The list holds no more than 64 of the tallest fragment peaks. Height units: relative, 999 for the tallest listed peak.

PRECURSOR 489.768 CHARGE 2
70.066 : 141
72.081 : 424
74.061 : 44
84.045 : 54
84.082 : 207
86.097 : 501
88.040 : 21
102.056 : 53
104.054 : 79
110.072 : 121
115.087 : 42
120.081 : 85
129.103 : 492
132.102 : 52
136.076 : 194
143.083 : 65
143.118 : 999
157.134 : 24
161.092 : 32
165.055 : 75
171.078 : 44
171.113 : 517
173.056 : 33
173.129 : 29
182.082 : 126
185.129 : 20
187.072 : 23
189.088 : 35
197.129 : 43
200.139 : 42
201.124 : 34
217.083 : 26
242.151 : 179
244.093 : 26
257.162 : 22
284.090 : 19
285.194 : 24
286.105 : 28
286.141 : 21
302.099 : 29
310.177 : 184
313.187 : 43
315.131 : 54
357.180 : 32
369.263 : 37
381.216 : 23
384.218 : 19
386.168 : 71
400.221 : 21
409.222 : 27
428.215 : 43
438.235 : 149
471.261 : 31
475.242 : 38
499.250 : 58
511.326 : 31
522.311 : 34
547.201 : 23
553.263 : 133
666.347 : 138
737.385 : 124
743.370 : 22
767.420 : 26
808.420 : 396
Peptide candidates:
#1 AVAALDGAKY 99%
Modifications: none
Monoisotopic mass: 977.5182 Da
Backbone bonds with an ion: 8 of 9
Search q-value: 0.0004
From protein: Cystathionine gamma-lyase (CTH, P32929)
Protein positions: 74-83
Taxon: Homo sapiens
Labelled peaks: imm(V) at 72.081, imm(K-17) at 84.082, imm(L/I) at 86.097, imm(D) at 88.040, int. AA-28 at 115.087, imm(Y) at 136.076, int. AA at 143.083, a2 at 143.118, int. AL-28 at 157.134, b2 at 171.113, int. DG at 173.056, y1 at 182.082, int. AL at 185.129, int. AK at 200.139, b3 at 242.151, int. DGA at 244.093, int. GAK at 257.162, a4 at 285.194, int. LDG at 286.141, y2 at 310.177, b4 at 313.187, int. ALDG at 357.180, y3 at 381.216, y4 at 438.235, y5 at 553.263, y6 at 666.347, y7 at 737.385, y8 at 808.420

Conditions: Sample organism: Homo sapiens. Recorded for this sample: extract: MHC class I immunoprecipitated peptides. Keep in mind that nobody digested this sample with a protease before measuring it. Acquisition was done on orbitrap.